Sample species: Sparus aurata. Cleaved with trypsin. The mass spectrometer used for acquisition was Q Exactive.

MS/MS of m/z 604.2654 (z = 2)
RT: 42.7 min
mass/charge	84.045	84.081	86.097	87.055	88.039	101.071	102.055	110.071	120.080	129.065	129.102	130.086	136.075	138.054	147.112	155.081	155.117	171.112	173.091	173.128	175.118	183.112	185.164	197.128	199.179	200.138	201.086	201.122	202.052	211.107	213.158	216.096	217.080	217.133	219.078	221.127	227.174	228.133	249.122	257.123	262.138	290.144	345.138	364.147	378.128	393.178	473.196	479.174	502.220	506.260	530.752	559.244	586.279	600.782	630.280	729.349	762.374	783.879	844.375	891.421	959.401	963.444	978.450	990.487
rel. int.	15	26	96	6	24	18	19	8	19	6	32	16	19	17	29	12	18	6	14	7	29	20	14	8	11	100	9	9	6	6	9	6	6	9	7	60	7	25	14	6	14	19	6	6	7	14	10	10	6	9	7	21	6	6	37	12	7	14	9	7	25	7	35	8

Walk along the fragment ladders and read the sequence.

The neutral mass calculated from the precursor m/z 604.2654 and charge 2+ is 1206.516 Da.

The y ladder begins at 19.018 (water plus a proton) and is read from the C-terminus:
y1 175.118: +156.100 = R
y2 290.144: +115.026 = D
y4 502.220: +212.076 = a gap, perhaps D + P
y5 559.244: +57.024 = G
y6 630.280: +71.036 = A
y7 729.349: +99.069 = V
y8 844.375: +115.026 = D
y9 959.401: +115.026 = D
MH+ minus the last y ion: 248.12 = a gap, perhaps F + T

b series, N-terminal residue first, counted from a proton (1.007):
b2 249.122: +248.115 = a gap, perhaps F + T
b3 364.147: +115.025 = D
b4 479.174: +115.027 = D

The steps fix (248.115 Da)DDVAG(212.076 Da)DR, where a mass stands for residues that they leave open.

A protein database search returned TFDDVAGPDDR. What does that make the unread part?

TF accounts for the 248.115 gap (calc. 248.116).
PD accounts for the 212.076 gap (calc. 212.080).
The peptide's calculated mass is 1206.515 Da.

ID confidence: 99%
Matched peaks: a2 (221.127) | y6 (630.280) | y1 (175.118) | y9 (959.401) | D immonium (88.039) | y5 (559.244) | y2 (290.144) | F immonium (120.080) | b2 (249.122) | y7 (729.349) | b4 (479.174) | y8 (844.375) | FDD internal (378.128) | b3 (364.147) | y4 (502.220)
Likely interfering peptide: NLSEQQIMDK, 2+, precursor 603.30. Ions: y1 (147.112) | b2 (228.133) | y2 (262.138) | y3 (393.178) | y4 (506.260) | y6 (762.374) | y7 (891.421) | y8 (978.450)